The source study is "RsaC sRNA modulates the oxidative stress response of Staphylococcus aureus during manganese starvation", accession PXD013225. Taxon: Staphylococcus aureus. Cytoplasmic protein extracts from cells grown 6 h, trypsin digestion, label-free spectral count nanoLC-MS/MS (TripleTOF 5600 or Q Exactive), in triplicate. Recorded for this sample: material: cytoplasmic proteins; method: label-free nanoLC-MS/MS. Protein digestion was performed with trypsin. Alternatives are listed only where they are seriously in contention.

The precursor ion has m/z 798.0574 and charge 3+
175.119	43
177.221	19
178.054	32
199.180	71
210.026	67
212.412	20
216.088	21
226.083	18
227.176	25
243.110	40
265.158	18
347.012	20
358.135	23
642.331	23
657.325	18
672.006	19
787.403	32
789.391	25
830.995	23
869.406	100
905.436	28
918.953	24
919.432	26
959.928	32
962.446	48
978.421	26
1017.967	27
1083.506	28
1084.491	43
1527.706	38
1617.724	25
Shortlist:
#1 IINQDAPIYQSETNYHSKDR (fairly high)
Theoretical neutral mass: 2391.1455 Da
Share of listed intensity explained: 49%
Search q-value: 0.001
Order taken from the database: N3-Q4, D5-A6, P7-I8, Y9-T13, N14-Y15, H16-D19
Interpreted peaks:
175.119	43 y1
177.221	19 ?
178.054	32 ?
199.180	71 a2
210.026	67 ?
212.412	20 ?
216.088	21 ?
226.083	18 ?
227.176	25 b2
243.110	40 internal NQ
265.158	18 ?
347.012	20 ?
358.135	23 internal NQD
642.331	23 y5
657.325	18 ?
672.006	19 ?
787.403	32 ?
789.391	25 ?
830.995	23 ?
869.406	100 y14^2
905.436	28 ?
918.953	24 ?
919.432	26 y7
959.928	32 ?
962.446	48 y16^2
978.421	26 ?
1017.967	27 y17-NH3^2
1083.506	28 y18^2
1084.491	43 ?
1527.706	38 y12
1617.724	25 ?